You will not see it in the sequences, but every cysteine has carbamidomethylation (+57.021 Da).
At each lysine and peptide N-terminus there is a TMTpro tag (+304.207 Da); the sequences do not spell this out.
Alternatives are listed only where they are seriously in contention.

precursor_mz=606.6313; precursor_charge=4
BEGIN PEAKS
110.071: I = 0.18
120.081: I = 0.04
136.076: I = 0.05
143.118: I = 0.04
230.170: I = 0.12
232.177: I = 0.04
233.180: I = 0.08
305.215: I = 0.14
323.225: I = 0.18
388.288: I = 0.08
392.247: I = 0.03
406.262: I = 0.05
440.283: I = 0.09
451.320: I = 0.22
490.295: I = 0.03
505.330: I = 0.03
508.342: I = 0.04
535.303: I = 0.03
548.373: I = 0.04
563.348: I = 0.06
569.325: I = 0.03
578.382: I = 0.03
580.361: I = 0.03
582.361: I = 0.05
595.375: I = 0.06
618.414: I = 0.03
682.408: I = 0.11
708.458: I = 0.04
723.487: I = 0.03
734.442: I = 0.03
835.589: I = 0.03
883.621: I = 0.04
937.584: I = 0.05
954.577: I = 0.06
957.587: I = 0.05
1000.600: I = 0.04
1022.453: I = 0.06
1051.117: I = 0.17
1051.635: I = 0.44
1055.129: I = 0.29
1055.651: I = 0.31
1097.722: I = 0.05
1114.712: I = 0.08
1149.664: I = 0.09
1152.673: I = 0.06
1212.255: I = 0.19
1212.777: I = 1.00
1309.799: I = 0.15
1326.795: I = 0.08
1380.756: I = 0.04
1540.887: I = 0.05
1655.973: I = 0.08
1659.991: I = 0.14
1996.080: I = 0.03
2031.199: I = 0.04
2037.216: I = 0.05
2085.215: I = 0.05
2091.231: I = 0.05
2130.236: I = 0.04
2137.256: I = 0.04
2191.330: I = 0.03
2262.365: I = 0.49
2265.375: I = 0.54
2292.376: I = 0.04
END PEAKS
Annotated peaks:
* 136.076 = immonium Y
* 305.215 = whole tag
* 406.262 = b1
* 451.320 = y1
* 569.325 = b2
* 682.408 = b3
* 883.621 = y2
* 1097.722 = y4
* 1114.712 = b4
* 1212.255 = precursor++
* 1309.799 = y6
* 1326.795 = b6
* 1540.887 = b8
Putative peptide: TYLKPDVDKK [strong]
Modifications: only the fixed ones
Elemental formula: C87[13C]28H191N17[15N]8O29
Precursor error: +0.8 ppm
Share of listed intensity explained: 18%
Bonds covered: 7 of 9
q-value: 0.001
Protein's organism: Rattus norvegicus
Measured neutral mass: 2422.496 Da
Order not fixed by the main ion series: P5-D6, V7-D8

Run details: Sample from Rattus norvegicus. The sample: material: hippocampus; time: aged (70 weeks old at start); tmt mix: ethanol gavage and water gavage rats; fraction: 16. The proteins underwent trypsin digestion. Instrument for these spectra: Q Exactive HF.